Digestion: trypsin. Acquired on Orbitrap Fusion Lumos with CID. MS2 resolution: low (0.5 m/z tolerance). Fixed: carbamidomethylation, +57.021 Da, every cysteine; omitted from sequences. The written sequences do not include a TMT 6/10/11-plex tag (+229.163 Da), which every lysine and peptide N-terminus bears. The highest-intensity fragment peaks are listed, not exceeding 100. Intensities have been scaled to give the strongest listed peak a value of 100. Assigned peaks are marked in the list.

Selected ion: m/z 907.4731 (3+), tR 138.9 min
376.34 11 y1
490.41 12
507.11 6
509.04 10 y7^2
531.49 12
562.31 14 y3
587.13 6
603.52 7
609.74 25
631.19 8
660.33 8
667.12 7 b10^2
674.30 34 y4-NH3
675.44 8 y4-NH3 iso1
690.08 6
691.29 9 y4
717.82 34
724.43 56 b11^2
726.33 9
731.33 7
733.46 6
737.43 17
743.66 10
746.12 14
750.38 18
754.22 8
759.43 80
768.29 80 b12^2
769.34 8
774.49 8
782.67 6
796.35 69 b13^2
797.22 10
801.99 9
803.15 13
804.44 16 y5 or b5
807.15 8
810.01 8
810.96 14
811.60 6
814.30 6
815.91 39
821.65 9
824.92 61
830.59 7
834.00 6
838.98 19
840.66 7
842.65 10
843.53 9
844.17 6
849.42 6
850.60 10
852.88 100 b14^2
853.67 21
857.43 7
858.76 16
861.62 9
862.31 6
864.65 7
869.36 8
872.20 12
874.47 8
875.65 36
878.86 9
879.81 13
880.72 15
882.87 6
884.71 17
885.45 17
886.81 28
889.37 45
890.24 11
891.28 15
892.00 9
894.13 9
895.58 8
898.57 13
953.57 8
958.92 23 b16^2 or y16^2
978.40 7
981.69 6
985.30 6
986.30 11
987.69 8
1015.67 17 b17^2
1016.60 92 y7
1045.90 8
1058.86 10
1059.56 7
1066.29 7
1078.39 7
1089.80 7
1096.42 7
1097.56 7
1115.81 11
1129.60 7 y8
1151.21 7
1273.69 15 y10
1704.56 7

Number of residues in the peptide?
Peptide length = 21 residues.

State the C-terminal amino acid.
Lysine (K).

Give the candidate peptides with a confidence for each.
1) YRPASEEAQADSGIPDLESVK (prob. 99%)

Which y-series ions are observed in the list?
y1, y3, y4, y7, y8 and y10.

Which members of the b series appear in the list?
b10, b11, b12, b13, b14 and b17.